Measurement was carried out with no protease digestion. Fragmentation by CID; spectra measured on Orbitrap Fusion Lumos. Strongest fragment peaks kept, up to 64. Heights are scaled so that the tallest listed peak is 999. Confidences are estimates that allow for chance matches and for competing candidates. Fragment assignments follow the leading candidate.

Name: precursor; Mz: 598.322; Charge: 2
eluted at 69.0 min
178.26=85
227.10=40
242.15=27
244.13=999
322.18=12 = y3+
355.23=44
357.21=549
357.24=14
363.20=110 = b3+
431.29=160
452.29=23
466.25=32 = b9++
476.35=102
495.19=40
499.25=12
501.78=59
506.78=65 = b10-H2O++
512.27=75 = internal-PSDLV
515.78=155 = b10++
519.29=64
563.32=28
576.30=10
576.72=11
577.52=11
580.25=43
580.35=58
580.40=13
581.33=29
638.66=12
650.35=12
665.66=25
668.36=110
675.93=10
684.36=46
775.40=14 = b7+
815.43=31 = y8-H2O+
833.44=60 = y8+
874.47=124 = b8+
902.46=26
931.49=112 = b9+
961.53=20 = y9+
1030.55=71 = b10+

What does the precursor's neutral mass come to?
1194.629 Da, found by subtracting 1.00728 from the m/z and multiplying the difference by 2.

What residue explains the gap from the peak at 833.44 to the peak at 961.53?
A difference of 128.09 is observed; it matches lysine (K), residue mass 128.09.

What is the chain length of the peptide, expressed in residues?
Residues: 11.

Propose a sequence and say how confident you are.
  FSKPSDLVGVF [0.99]